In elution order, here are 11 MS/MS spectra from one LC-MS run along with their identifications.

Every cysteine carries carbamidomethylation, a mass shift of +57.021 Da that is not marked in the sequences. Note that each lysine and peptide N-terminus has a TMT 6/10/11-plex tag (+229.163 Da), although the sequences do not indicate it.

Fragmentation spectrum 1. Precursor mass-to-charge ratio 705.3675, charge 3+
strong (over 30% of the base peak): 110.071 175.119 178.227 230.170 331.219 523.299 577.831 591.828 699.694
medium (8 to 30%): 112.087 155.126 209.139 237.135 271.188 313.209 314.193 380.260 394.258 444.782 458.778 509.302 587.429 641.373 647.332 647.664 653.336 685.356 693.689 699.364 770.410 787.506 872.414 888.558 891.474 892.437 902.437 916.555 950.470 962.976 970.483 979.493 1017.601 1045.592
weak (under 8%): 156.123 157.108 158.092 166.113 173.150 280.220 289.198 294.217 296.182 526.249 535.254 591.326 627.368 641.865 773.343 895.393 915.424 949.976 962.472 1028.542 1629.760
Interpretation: KAEEEHVEEEDRR
Posterior probability: 0.99
Not ruled out: n/a
Precursor mass error: +0.1 ppm
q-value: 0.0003
Neutral mass: 2113.081 Da
Fragment annotation: 110.07 [imm. H], 112.09 [imm. R-17], 157.11 [y1-18], 158.09 [y1-17], 166.11 [y2^2+], 175.12 [y1], 209.14 [int. HV-28], 230.17 [intact tag], 237.14 [int. HV], 294.22 [b1^2+], 313.21 [y2-18], 314.19 [y2-17], 331.22 [y2], 394.26 [b3^2+], 458.78 [b4^2+], 523.30 [b5^2+], 526.25 [y8-18^2+], 535.25 [y8^2+], 587.43 [b1], 591.83 [b6^2+], 699.36 [prec-18^3+], 699.69 [prec-17^3+], 770.41 [b9^2+], 787.51 [b3], 888.56 [a4], 892.44 [b11^2+], 915.42 [y7-17], 916.56 [b4], 970.48 [b12^2+], 1017.60 [a5], 1045.59 [b5]

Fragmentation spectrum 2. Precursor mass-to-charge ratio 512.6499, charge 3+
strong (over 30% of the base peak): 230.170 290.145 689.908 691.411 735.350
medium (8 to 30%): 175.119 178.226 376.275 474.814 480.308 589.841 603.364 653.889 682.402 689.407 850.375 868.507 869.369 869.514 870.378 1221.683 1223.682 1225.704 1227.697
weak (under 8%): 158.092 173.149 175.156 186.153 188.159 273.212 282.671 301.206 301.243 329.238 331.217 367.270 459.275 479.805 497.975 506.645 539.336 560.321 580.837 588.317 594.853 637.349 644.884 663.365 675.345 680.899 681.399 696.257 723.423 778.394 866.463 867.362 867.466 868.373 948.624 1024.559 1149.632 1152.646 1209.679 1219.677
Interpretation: TQESQKK
Posterior probability: 0.90
Not ruled out: n/a
Precursor mass error: -0.6 ppm
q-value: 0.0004
Neutral mass: 1534.928 Da
Fragment annotation: 230.17 [intact tag], 331.22 [b1], 367.27 [y2^2+], 376.28 [y1], 459.28 [b2], 474.81 [y4^2+], 506.65 [prec-18^3+], 539.34 [y5^2+], 560.32 [a3], 580.84 [b6^2+], 588.32 [b3], 594.85 [y6-17^2+], 603.36 [y6^2+], 675.35 [b4], 948.62 [y4]

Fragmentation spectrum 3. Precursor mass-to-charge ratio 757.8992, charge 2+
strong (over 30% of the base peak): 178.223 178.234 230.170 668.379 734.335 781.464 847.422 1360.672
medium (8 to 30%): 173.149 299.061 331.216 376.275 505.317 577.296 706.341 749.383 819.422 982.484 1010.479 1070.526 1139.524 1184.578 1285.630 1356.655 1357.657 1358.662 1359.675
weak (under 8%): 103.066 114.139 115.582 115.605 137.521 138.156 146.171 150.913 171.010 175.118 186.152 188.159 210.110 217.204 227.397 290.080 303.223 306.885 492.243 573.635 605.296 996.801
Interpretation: TNCELYEK
Posterior probability: 0.99
Not ruled out: n/a
Precursor mass error: -0.9 ppm
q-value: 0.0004
Neutral mass: 1513.784 Da
Fragment annotation: 230.17 [intact tag], 303.22 [a1], 331.22 [b1], 376.28 [y1], 505.32 [y2], 577.30 [a3], 605.30 [b3], 668.38 [y3], 706.34 [a4], 734.34 [b4], 749.38 [prec-17^2+], 781.46 [y4], 819.42 [a5], 847.42 [b5], 982.48 [a6], 1010.48 [b6], 1070.53 [y6], 1139.52 [b7], 1184.58 [y7]

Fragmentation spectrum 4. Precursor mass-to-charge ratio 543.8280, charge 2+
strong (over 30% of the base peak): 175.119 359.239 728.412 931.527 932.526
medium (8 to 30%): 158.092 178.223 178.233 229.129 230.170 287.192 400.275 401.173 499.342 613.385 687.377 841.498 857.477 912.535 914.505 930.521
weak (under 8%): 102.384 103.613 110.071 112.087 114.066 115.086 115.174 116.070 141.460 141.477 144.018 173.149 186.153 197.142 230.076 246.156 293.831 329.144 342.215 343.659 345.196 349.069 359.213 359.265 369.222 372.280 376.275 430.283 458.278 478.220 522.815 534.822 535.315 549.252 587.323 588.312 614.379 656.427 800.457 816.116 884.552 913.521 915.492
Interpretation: GLVNDLAR
Posterior probability: 0.99
Not ruled out: n/a
Precursor mass error: +1.7 ppm
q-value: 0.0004
Neutral mass: 1085.641 Da
Fragment annotation: 112.09 [imm. R-17], 158.09 [y1-17], 175.12 [y1], 229.13 [y2-17], 230.08 [int. ND], 230.17 [intact tag], 246.16 [y2], 287.19 [b1], 329.14 [int. VND], 342.22 [y3-17], 359.24 [y3], 372.28 [a2], 400.28 [b2], 499.34 [b3], 534.82 [prec-18^2+], 535.32 [prec-17^2+], 588.31 [y5], 613.39 [b4], 687.38 [y6], 728.41 [b5], 800.46 [y7], 841.50 [b6], 912.54 [b7]

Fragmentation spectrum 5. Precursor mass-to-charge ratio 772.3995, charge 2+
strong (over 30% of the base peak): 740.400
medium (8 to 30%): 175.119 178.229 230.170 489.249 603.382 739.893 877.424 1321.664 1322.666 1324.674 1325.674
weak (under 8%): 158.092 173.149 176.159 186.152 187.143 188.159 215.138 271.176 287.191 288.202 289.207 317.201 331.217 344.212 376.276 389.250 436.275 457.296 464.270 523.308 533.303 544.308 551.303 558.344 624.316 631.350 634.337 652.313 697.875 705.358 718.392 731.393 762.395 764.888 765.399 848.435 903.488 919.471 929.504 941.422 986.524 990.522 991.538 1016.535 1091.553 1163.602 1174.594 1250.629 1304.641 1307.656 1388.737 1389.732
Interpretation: SFSM(+15.99)QDLTTIR
Posterior probability: 0.99
Not ruled out: n/a
Precursor mass error: -4.6 ppm
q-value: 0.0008
Neutral mass: 1542.784 Da
Fragment annotation: 158.09 [y1-17], 175.12 [y1], 230.17 [intact tag], 271.18 [y2-17], 288.20 [y2], 289.21 [a1], 317.20 [b1], 389.25 [y3], 436.28 [a2], 464.27 [b2], 523.31 [a3], 551.30 [b3], 603.38 [y5], 634.34 [b4-64], 740.40 [prec-64^2+], 762.40 [b5-64], 877.42 [b6-64], 929.50 [y8-64], 941.42 [b6], 1016.54 [y9-64], 1091.55 [b8-64], 1163.60 [y10-64]

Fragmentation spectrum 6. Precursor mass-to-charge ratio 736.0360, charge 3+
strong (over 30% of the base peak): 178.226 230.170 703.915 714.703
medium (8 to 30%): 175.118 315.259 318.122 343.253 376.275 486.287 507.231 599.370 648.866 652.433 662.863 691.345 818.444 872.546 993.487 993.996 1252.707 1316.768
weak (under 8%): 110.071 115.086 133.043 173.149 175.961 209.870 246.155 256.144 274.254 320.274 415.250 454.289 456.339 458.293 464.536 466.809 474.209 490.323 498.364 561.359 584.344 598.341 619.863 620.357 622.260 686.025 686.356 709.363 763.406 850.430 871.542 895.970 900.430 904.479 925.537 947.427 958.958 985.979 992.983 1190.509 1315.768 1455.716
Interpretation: LIGRPWNEEM(+15.99)LDTACR
Posterior probability: 0.90
Not ruled out: n/a
Precursor mass error: -0.5 ppm
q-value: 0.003
Neutral mass: 2205.086 Da
Fragment annotation: 133.04 [imm. C(cam)], 175.12 [y1], 230.17 [intact tag], 315.26 [a1], 318.12 [y2-17], 343.25 [b1], 456.34 [b2], 507.23 [y4], 598.34 [b8^2+], 622.26 [y5], 652.43 [b4-17], 662.86 [b9^2+], 714.70 [prec-64^3+], 850.43 [b12^2+], 947.43 [y8-64], 1190.51 [y10-64]

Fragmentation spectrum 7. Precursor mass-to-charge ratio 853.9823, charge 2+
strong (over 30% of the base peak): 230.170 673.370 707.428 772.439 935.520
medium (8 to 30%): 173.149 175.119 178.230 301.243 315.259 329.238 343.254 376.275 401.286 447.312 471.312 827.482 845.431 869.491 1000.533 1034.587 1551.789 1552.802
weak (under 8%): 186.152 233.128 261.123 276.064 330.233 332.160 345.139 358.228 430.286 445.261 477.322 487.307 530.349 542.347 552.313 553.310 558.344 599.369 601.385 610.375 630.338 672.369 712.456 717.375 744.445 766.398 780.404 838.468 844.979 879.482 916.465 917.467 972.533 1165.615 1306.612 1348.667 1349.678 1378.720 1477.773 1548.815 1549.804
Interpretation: VTGADVPMPYAK
Posterior probability: 0.99
Not ruled out: n/a
Precursor mass error: +1.3 ppm
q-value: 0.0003
Neutral mass: 1705.950 Da
Fragment annotation: 230.17 [intact tag], 233.13 [int. PY-28], 261.12 [int. PY], 301.24 [a1], 329.24 [b1], 332.16 [int. PYA], 345.14 [int. TGAD], 376.28 [y1], 430.29 [b2], 447.31 [y2], 487.31 [b3], 530.35 [a4], 558.34 [b4], 610.38 [y3], 630.34 [y10-18^2+], 673.37 [b5], 707.43 [y4], 744.45 [a6], 772.44 [b6], 838.47 [y5], 844.98 [prec-18^2+], 869.49 [b7], 935.52 [y6], 972.53 [a8], 1000.53 [b8], 1034.59 [y7], 1378.72 [y11]
Another precursor seems to contribute: QSNASQALCDIIR [z=2] - 175.12 [y1], 401.29 [y3], 445.26 [b2], 717.38 [b5], 845.43 [b6], 916.47 [b7]

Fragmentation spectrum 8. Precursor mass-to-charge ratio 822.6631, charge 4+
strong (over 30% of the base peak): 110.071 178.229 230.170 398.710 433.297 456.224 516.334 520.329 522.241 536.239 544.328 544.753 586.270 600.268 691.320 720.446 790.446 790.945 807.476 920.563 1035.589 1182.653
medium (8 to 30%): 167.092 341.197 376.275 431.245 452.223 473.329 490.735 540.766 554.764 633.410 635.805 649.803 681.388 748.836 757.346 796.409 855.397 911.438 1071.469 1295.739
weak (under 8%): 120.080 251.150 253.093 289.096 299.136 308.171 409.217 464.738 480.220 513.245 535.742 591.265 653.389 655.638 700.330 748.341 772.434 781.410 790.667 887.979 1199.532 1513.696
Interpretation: SNIHDDCQVTNPSTGHLFDLSSLSGK
Posterior probability: 0.99
Not ruled out: n/a
Precursor mass error: -1.9 ppm
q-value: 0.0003
Neutral mass: 3286.623 Da
Fragment annotation: 110.07 [imm. H], 120.08 [imm. F], 230.17 [intact tag], 251.15 [int. IH], 253.09 [int. HD], 289.10 [int. CQ], 299.14 [int. NPS], 308.17 [int. GHL], 341.20 [b4^2+], 376.28 [y1], 398.71 [b5^2+], 409.22 [int. TGHL], 431.25 [b2], 433.30 [y2], 456.22 [b6^2+], 480.22 [int. NIHD], 513.25 [int. HLFD], 516.33 [a3], 520.33 [y3], 536.24 [b7^2+], 544.33 [b3], 591.27 [b8-18^2+], 600.27 [b8^2+], 633.41 [y4], 649.80 [b9^2+], 653.39 [a4], 681.39 [b4], 691.32 [b10-18^2+], 700.33 [b10^2+], 720.45 [y5], 748.34 [b11-18^2+], 748.84 [b11-17^2+], 757.35 [b11^2+], 790.45 [y6-17], 796.41 [b5], 807.48 [y6], 887.98 [y15^2+], 911.44 [b6], 920.56 [y7], 1035.59 [y8], 1071.47 [b7], 1182.65 [y9], 1199.53 [b8], 1295.74 [y10], 1513.70 [b11]

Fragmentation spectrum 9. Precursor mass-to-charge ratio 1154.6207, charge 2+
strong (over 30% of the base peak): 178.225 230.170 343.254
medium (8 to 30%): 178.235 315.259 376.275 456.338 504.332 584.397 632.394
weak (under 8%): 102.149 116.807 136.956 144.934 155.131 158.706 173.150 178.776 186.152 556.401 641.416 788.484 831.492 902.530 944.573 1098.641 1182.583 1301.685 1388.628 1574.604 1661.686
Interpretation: LLQGFNEDM(+15.99)AIQAQQK
Posterior probability: 0.99
Not ruled out: n/a
Precursor mass error: -1.3 ppm
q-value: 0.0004
Neutral mass: 2307.227 Da
Fragment annotation: 230.17 [intact tag], 315.26 [a1], 343.25 [b1], 376.28 [y1], 456.34 [b2], 504.33 [y2], 556.40 [a3], 584.40 [b3], 632.39 [y3], 641.42 [b4], 788.48 [b5], 831.49 [y5], 902.53 [b6], 944.57 [y6], 1098.64 [y8-64]

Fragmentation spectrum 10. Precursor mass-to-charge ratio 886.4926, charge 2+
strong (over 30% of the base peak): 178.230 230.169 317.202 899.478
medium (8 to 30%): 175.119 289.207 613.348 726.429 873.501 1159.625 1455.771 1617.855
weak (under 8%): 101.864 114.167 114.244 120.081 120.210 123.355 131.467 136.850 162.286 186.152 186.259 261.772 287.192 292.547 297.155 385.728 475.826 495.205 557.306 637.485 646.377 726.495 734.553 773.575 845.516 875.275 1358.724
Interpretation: SPAQLFPCPSVLAR
Posterior probability: 0.90
Not ruled out: n/a
Precursor mass error: +3.0 ppm
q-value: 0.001
Neutral mass: 1770.971 Da
Fragment annotation: 120.08 [imm. F], 175.12 [y1], 230.17 [intact tag], 289.21 [a1], 297.16 [int. PAQ], 317.20 [b1], 557.31 [int. PAQLF], 613.35 [b4], 726.43 [b5], 873.50 [b6], 899.48 [y8], 1159.63 [y10], 1358.72 [y12], 1455.77 [y13]

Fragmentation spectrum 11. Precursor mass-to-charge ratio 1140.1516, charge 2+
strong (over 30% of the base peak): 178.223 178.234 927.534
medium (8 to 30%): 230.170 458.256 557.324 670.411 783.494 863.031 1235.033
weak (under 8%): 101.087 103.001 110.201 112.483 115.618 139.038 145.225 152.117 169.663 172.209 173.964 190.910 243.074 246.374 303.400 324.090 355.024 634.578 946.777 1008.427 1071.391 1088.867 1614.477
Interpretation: NNVLIVCVPNPPLDEK
Posterior probability: 0.90
Not ruled out: n/a
Precursor mass error: +5.5 ppm
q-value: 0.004
Neutral mass: 2278.289 Da
Fragment annotation: 230.17 [intact tag], 458.26 [b2], 557.32 [b3], 670.41 [b4], 783.49 [b5], 927.53 [y6]

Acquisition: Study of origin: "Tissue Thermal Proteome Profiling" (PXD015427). Organism: Rattus norvegicus. Peptides were produced with trypsin as the protease. Mass spectrometer Q Exactive, fragmentation HCD.